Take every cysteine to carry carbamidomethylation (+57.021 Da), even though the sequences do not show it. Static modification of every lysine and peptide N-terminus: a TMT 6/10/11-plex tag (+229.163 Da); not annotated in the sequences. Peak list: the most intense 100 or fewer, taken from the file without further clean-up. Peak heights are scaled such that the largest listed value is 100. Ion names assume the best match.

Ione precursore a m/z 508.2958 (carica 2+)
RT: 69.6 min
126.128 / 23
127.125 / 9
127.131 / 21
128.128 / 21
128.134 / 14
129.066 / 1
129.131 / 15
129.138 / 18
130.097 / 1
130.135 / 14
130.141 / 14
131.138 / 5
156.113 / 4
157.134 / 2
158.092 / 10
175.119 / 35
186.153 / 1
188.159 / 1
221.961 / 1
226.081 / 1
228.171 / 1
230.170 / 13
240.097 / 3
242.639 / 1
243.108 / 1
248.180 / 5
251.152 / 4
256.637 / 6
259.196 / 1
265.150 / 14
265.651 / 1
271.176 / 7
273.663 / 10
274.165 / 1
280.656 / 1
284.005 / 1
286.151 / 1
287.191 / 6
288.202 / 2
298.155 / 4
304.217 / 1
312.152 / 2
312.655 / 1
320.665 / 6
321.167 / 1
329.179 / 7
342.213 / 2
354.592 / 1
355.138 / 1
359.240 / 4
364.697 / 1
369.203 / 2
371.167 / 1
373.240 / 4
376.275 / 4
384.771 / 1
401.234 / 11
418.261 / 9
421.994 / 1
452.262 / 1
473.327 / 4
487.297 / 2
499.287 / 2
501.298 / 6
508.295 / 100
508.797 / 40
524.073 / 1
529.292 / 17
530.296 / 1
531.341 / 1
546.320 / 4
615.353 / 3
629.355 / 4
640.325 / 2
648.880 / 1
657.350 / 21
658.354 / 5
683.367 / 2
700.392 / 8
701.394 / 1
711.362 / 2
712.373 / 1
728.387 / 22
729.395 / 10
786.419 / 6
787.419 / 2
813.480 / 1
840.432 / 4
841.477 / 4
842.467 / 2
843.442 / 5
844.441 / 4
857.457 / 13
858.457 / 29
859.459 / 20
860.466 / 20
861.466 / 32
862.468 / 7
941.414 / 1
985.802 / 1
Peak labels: 126.128 = reporter, 127.125 = reporter, 127.131 = reporter, 128.128 = reporter, 128.134 = reporter, 129.131 = reporter, 129.138 = reporter, 130.135 = reporter, 130.141 = reporter, 131.138 = reporter, 158.092 = y1-NH3, 175.119 = y1, 230.170 = intact tag, 243.108 = internal NQ, 259.196 = a1, 271.176 = y2-NH3, 287.191 = b1, 288.202 = y2, 342.213 = y3-NH3, 359.240 = y3, 371.167 = internal NQQ, 373.240 = a2, 401.234 = b2, 487.297 = y4, 499.287 = precursor-H2O 2+, 501.298 = a3, 508.295 = precursor 2+, 508.797 = precursor 2+ isotope, 529.292 = b3, 530.296 = b3 isotope, 615.353 = y5, 629.355 = a4, 640.325 = b4-NH3, 657.350 = b4, 658.354 = b4 isotope, 700.392 = a5, 701.394 = a5 isotope, 711.362 = b5-NH3, 728.387 = b5, 729.395 = b5 isotope, 813.480 = a6, 841.477 = b6
Peptide call: GNQQALR
Confidence: 0.99
Calculated monoisotopic mass: 1014.5773 Da
Precursor error: -0.3 ppm
Matched intensity: 66%
Cleavages seen: 6 of 6
Protein: V-type proton ATPase 116 kDa subunit a 3 (TCIRG1, Q13488)
Residues: 113-119
Protein's organism: Homo sapiens
Neutral mass: 1014.577 Da
Residues whose order the peaks leave open: none

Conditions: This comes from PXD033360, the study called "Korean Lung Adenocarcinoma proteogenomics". organism=Homo sapiens. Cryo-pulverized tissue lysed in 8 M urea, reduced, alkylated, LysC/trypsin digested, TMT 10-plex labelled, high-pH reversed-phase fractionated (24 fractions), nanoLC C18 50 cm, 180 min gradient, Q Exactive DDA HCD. Recorded for this sample: material: lung tissue; clinical group: never-smoker lung adenocarcinoma without EGFR or ALK alteration; extract: tryptic peptides, high-pH reversed-phase fraction, global proteome; fraction: 24. Cleavage enzyme: trypsin. The peptide ions were fragmented by HCD; the mass spectrometer was Q Exactive.